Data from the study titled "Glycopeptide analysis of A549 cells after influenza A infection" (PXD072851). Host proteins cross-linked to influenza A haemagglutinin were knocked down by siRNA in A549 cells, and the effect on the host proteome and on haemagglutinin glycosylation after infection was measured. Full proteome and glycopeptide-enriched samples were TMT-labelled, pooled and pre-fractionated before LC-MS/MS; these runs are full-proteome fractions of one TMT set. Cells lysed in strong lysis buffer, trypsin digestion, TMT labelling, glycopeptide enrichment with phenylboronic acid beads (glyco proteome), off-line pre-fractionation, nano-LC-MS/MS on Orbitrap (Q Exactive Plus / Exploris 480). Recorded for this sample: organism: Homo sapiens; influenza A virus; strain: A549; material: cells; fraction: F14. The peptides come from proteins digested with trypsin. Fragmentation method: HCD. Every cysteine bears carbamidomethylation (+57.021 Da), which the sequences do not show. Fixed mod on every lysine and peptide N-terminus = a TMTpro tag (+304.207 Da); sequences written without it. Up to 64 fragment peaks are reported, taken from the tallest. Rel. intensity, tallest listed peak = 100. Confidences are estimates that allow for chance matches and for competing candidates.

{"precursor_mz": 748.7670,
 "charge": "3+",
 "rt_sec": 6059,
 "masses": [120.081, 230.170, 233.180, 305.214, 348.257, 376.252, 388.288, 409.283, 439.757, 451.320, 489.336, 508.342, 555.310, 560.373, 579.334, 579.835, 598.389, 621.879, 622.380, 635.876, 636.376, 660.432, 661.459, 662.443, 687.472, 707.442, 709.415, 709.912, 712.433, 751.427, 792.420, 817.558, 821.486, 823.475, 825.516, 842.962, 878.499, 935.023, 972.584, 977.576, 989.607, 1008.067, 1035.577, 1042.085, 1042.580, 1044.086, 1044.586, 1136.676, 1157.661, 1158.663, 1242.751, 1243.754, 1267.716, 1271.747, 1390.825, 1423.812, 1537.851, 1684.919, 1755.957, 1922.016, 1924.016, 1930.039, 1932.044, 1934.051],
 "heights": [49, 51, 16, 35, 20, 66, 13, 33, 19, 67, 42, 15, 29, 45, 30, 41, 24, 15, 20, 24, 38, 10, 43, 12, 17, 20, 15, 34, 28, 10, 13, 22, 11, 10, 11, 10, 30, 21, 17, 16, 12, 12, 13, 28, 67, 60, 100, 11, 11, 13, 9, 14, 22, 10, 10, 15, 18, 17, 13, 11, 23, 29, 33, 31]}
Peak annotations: y1 +K = 451.320, y3 +PL = 661.459, y4 +R = 817.558, y4(2+) = 409.283, y6 +GD = 989.607, y7 +F = 1136.676, y8 +M = 1267.716, y10 +GV = 1423.812, y11 +N = 1537.851, y12 +F = 1684.919, y12(2+) = 842.962, y13 +A = 1755.957, y14(2+) +L = 935.023, b1 +A = 376.252, b2 +L = 489.336, b3 +A = 560.373, b4 +F = 707.442, b5 +N = 821.486, b6 +G = 878.499, b7 +V = 977.576, b12(2+) = 792.420, y6-NH3 = 972.584, a1 = 348.257, imm(F) = 120.081, intact tag = 305.214
Candidates:
* ALAFNGVMFGDRPLK [0.99]
PTMs: only the fixed ones
Elemental formula: C91[13C]14H168N22[15N]4O25S
Precursor mass error: +2.0 ppm
Matched intensity: 41%
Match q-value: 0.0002
From protein: Splicing regulatory glutamine/lysine-rich protein 1 (SREK1, Q8WXA9)
Precursor neutral mass: 2243.279 Da
Order not shown by the fragments: G10-D11, P13-L14